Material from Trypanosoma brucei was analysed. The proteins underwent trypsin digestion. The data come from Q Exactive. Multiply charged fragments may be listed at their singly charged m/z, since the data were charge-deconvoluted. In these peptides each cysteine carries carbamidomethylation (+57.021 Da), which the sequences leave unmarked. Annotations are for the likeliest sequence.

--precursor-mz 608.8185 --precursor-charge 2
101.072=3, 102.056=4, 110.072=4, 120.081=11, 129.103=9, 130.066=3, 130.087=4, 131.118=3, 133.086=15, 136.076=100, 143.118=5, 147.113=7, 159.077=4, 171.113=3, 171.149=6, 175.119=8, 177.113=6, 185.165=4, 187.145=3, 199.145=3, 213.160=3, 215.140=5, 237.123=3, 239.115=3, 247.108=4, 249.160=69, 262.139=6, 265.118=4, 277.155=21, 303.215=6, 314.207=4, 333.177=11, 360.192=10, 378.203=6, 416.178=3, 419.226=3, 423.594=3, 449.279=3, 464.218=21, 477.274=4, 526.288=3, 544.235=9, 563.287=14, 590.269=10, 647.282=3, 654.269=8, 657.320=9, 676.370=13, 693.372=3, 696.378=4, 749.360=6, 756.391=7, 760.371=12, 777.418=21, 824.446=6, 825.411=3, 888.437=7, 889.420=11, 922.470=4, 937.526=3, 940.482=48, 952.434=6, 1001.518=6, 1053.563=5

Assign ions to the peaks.
ion	m/z
imm(Y)	136.076
a2	249.160
y8	940.482
y7	777.418
y4	464.218
b2	277.155
y5	563.287
y6	676.370
y3	333.177
int. LYT-H2O	360.192
y1-H2O	129.103
y1	147.113
int. LYT	378.203
y2	262.139
int. TL	215.140
y9	1053.563
int. YTLV	477.274
int. YT	265.118
y1-NH3	130.087
int. TLV	314.207
y8-H2O	922.470
int. YT-H2O	247.108
int. LV-CO	185.165
int. YT-CO	237.123
int. TL-CO	187.145
int. LV	213.160

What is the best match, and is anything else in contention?
- YLYTLVMADK | near certain, 99%